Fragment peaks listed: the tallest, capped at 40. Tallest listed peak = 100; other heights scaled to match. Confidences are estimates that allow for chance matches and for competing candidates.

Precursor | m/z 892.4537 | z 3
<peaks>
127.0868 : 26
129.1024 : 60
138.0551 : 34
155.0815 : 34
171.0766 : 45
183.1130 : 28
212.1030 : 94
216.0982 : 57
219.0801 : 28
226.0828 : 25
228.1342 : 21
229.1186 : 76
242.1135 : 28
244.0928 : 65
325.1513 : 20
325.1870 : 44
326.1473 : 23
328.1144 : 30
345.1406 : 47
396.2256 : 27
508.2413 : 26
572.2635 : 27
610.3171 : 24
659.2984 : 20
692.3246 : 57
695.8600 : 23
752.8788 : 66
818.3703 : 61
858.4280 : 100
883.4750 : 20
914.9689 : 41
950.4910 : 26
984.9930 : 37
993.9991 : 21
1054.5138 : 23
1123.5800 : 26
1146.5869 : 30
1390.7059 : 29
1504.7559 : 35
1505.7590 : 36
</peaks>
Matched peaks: 858.4280 is b15 2+, 229.1186 is y2-H2O, 752.8788 is b13 2+, 818.3703 is b7, 345.1406 is internal TNE, 325.1870 is internal PNI, 914.9689 is b16 2+, 984.9930 is b18-H2O 2+, 1505.7590 is b13 13C, 1504.7559 is b13, 155.0815 is b2-CH4SO, 1146.5869 is b10, 1390.7059 is b12, 219.0801 is b2, 572.2635 is y5-H2O, 396.2256 is internal PNIA, 950.4910 is b17 2+, 695.8600 is b12 2+, 326.1473 is internal NPN, 993.9991 is b18 2+
Candidate sequences:
1) AM(+15.99)KEENVKTVLMNPNIASVQTNEV | 0.90
Monoisotopic mass: 2674.3306 Da | Explained intensity: 53% | Cleavages seen: 9 of 23 | Protein: Carbamoyl-phosphate synthase [ammonia], mitochondrial (CPS1, P31327) | Residues: 451-474 | Organism: Homo sapiens | Neutral mass: 2674.339 Da | Order taken from the database: A1-M2, K3-V7, K8-V10, L11-M12, P14-N15, V19-V24

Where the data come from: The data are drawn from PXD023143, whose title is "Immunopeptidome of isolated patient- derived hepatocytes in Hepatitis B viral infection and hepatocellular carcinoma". The sample originates from Homo sapiens. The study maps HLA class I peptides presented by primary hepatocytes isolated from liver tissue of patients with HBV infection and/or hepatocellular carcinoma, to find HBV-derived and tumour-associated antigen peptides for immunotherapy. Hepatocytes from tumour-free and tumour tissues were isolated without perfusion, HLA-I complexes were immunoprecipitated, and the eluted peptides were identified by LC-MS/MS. The sample: extract: HLA-I bound peptides (immunoprecipitation). No digest: the peptides were measured without adding a protease. Fragment spectra were generated by HCD and measured on Orbitrap Fusion Lumos.